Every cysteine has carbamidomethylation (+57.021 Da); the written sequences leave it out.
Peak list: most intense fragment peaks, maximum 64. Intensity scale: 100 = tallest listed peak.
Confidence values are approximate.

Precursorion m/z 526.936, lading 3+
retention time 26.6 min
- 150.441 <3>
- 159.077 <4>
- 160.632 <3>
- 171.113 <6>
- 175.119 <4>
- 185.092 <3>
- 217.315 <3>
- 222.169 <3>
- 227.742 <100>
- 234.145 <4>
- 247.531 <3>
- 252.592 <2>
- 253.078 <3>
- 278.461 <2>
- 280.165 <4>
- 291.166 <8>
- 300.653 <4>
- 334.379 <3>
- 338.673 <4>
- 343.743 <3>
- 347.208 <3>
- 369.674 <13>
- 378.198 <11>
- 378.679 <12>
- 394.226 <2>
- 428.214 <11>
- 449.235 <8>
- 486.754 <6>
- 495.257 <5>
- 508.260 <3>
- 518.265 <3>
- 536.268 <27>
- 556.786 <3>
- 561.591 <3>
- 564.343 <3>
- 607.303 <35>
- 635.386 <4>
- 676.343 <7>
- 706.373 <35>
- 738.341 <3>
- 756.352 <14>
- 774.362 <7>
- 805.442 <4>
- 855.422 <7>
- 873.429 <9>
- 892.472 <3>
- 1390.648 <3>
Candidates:
1. PSIGSASSSVVASASGSK - 99%
Mods: none | Formula: C64H111N19O27 | Share of listed intensity explained: 46% | Bond coverage: 10 of 17 | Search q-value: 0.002 | Observed mass: 1577.786 Da
Fragment ions: 607.303 is y7+; 706.373 is y8+; 536.268 is y6+; 756.352 is b9-H2O+; 378.198 is y4+; 873.429 is b10+; 291.166 is y3+; 449.235 is y5+; 855.422 is b10-H2O+; 774.362 is b9+; 171.113 is internal IG; 495.257 is b6-H2O+; 234.145 is y2+; 159.077 is internal SA; 280.165 is b3-H2O+; 805.442 is y9+; 185.092 is b2+; 892.472 is y10+

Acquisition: The digesting enzyme was trypsin. Fragmentation | HCD.